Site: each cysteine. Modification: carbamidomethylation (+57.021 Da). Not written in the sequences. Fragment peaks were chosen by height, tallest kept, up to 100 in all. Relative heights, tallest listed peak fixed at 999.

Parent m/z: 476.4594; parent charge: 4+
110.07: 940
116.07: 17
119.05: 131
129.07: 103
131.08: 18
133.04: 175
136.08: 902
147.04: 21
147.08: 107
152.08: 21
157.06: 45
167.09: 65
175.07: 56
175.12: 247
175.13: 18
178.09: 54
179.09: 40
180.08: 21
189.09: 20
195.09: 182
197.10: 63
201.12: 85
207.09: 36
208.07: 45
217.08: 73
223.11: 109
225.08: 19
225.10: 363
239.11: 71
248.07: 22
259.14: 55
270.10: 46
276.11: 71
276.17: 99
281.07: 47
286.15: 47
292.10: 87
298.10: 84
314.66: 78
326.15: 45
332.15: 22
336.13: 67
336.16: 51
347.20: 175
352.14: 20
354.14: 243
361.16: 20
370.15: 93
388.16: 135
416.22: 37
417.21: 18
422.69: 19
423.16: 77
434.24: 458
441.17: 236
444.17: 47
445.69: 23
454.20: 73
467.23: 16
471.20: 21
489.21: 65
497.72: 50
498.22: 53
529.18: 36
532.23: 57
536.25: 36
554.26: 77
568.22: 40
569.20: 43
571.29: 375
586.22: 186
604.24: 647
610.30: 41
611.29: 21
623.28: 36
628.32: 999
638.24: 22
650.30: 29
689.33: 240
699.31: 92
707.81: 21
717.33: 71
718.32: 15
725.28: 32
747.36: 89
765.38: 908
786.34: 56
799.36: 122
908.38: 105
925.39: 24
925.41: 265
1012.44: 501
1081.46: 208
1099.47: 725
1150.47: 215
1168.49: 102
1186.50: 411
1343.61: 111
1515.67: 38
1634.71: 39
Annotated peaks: 175.12: y1 +R; 276.17: y2 +T; 347.20: y3 +A; 434.24: y4 +S; 571.29: y5 +H; 286.15: y5^2; 628.32: y6 +G; 314.66: y6^2; 765.38: y7 +H; 925.41: y8 +C; 1012.44: y9 +S; 1099.47: y10 +S; 1186.50: y11 +S; 650.30: y12^2 +L; 707.81: y13^2 +D; 1515.67: y14 +T; 388.16: b3 +YSH; 489.21: b4 +T; 604.24: b5 +D; 717.33: b6 +L; 259.14: y2-NH3; 416.22: y4-H2O; 417.21: y4-NH3; 610.30: y6-H2O; 611.29: y6-NH3; 747.36: y7-H2O; 908.38: y8-NH3; 454.20: y8-H2O^2; 497.72: y9-H2O^2; 1081.46: y10-H2O; 1168.49: y11-H2O; 1634.71: y15-H2O; 370.15: b3-H2O; 471.20: b4-H2O; 586.22: b5-H2O; 699.31: b6-H2O; 786.34: b7-H2O; 223.11: a2; 689.33: a6; 147.08: internal-SS-CO; 157.06: internal-SS-H2O; 167.09: internal-HG-CO; 175.07: internal-SS; 189.09: internal-TD-CO; 195.09: internal-HG; 197.10: internal-SH-CO; 201.12: internal-LS; 207.09: internal-SH-H2O; 217.08: internal-TD; 225.10: internal-SH; 239.11: internal-HT; 248.07: internal-SC; 270.10: internal-CH-CO; 298.10: internal-CH; 326.15: internal-SHT; 332.15: internal-HGH; 354.14: internal-HTD; 441.17: internal-SHTD; 467.23: internal-HTDL; 110.07: immonium H; 133.04: immonium C(cam); 136.08: immonium Y; 498.22: y9-H2O^2 isotope
Putative IDs:
1. YSHTDLSSSCHGHSATR (99%)
Modified residues: only the fixed ones
Chemical formula: C76H115N27O29S
Theoretical neutral mass: 1901.8075 Da
Mass error: +0.5 ppm
Intensity explained: 86%
Backbone bonds with an ion: 14 of 16
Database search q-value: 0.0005
Measured neutral mass: 1901.808 Da

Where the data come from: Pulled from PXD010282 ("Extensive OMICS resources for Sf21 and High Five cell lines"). The study covers Spodoptera frugiperda and Trichoplusia ni. Recorded for this sample: strain: Sf21; material: cells; extract: tryptic peptides, high pH reversed-phase prefractionated; method: MaxQuant Andromeda peak list, HCD FTMS. Digested with trypsin. The peak lists were processed by MaxQuant, which moves fragments of known charge to their 1+ m/z.